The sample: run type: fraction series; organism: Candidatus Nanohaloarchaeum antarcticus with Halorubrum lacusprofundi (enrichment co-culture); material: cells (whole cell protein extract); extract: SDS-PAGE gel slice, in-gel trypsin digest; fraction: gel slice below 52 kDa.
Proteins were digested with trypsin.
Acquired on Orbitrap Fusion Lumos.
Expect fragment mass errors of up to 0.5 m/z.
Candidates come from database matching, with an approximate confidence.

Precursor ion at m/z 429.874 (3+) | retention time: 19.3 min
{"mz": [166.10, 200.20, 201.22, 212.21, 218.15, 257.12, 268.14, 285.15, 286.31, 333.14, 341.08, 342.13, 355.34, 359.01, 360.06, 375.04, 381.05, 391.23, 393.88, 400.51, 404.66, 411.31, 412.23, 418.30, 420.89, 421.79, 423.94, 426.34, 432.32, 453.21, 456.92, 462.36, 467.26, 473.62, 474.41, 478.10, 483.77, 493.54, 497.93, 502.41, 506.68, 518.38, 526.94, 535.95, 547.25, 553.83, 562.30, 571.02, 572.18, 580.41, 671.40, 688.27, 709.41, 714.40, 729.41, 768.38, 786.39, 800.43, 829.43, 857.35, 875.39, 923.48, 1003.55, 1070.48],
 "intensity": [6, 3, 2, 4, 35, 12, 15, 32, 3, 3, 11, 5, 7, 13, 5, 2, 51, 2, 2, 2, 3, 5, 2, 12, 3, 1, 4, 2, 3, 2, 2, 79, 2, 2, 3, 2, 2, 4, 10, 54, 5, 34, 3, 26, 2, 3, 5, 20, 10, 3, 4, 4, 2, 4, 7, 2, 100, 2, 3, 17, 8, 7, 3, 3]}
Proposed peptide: FHGGGREDVDAK (prob. 99%)
Mods: none | Formula: C54H82N18O19 | Calculated mass: 1286.6004 Da | Bond coverage: 6 of 11 | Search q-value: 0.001 | Precursor neutral mass: 1286.600 Da | Order taken from the database: G3-E7, A11-K12
Peak annotations: 218.15 = y(2), 333.14 = y(3), 432.32 = y(4), 547.25 = y(5), 1003.55 = y(10), 502.41 = y(10)^2, 571.02 = y(11)^2, 285.15 = b(2), 1070.48 = b(10), 535.95 = b(10)^2, 268.14 = b(2)-NH3, 257.12 = a(2)